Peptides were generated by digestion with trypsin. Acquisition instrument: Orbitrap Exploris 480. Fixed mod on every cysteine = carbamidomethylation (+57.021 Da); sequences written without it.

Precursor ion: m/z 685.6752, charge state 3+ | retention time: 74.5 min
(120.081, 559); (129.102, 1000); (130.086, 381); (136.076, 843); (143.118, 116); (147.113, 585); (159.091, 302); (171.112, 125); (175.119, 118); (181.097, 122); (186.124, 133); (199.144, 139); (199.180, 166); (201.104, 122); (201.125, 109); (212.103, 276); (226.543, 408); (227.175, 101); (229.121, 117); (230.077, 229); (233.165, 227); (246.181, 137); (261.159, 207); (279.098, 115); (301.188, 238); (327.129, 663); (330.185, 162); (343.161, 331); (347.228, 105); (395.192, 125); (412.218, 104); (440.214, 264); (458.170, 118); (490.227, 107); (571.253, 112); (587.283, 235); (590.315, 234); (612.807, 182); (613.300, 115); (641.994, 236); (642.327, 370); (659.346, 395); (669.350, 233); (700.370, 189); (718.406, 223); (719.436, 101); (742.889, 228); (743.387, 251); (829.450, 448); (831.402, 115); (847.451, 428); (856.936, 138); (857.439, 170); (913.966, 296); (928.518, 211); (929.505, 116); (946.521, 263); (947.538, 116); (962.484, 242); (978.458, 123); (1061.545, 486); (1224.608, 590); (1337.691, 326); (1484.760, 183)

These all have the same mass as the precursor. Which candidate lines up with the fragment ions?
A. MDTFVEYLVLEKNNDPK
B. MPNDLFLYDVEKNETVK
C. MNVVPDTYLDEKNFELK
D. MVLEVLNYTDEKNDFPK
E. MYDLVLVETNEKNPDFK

Best fit: B
The b and y ions that match come to 3 for A, 20 for B, 3 for C, 2 for D and 2 for E.

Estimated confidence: almost certain, 99%
Peaks accounted for:
| m/z | ion |
|---|---|
| 147.113 | y1 |
| 246.181 | y2 |
| 347.228 | y3 |
| 590.315 | y5 |
| 718.406 | y6 |
| 847.451 | y7 |
| 946.521 | y8 |
| 1061.545 | y9 |
| 1224.608 | y10 |
| 612.807 | y10++ |
| 1337.691 | y11 |
| 669.350 | y11++ |
| 1484.760 | y12 |
| 742.889 | y12++ |
| 856.936 | y14++ |
| 913.966 | y15++ |
| 962.484 | y16++ |
| 641.994 | y16+++ |
| 458.170 | b4 |
| 571.253 | b5 |
| 831.402 | b7 |
| 129.102 | y1-H2O |
| 130.086 | y1-NH3 |
| 201.104 | a2 |
| 201.125 | int. TV |
| 212.103 | int. PN |
| 230.077 | int. ND |
| 233.165 | int. LF-CO |
| 261.159 | int. LF |
| 279.098 | int. YD |
| 327.129 | int. PND |
| 343.161 | int. NDL |
| 440.214 | int. PNDL |
| 490.227 | int. NDLF |
| 587.283 | int. PNDLF |
| 700.370 | int. PNDLFL |
| 120.081 | imm F |
| 136.076 | imm Y |
| 642.327 | y16+++ isotope |
| 743.387 | y12++ isotope |
| 857.439 | y14++ isotope |
Probable second peptide in the scan: VVMLVGIPGTSAAR/2 at m/z 685.89, with y1 175.119, b2 199.144, b3 330.185, y7 659.346, y9 829.450, y10 928.518